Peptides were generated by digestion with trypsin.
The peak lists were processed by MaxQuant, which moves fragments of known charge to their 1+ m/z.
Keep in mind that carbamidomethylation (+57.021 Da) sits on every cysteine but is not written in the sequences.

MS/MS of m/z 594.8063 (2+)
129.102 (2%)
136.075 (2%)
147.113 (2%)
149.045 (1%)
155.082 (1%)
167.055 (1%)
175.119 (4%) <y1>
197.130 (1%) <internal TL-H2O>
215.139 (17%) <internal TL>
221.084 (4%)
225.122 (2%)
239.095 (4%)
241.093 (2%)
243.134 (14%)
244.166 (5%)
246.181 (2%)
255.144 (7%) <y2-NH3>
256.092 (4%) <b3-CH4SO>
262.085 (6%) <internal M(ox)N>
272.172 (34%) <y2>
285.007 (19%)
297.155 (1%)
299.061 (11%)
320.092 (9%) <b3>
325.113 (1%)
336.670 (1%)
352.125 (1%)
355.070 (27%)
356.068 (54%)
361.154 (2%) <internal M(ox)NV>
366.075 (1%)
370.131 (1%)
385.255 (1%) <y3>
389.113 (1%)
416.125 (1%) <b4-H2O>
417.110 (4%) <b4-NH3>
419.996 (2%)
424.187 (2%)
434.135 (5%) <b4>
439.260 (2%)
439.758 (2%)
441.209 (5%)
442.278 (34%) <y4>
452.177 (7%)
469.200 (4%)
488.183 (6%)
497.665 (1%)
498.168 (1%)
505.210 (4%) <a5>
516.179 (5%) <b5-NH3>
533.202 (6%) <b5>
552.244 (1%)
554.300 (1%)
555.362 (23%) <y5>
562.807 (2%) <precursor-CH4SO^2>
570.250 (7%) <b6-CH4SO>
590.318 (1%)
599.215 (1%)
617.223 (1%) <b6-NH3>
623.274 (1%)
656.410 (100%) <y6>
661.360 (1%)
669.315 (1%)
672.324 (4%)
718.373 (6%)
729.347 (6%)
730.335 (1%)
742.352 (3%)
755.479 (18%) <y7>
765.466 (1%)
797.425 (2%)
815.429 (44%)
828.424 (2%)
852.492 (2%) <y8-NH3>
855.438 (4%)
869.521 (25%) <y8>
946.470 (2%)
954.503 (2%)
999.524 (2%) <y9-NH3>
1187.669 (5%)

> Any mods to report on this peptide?
Yes, the peptide bears oxidation on M3.

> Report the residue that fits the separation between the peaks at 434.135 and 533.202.
Gap of 99.067 observed, consistent with residue mass 99.068 for valine (V).

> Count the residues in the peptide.
A total of 11 residues.

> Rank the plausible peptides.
{"GDM(ox)NVTLGIPR": 0.99}

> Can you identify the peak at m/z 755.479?
The annotation at m/z 755.479 is y7, which stands for the last 7 residues (VTLGIPR), charge 1+.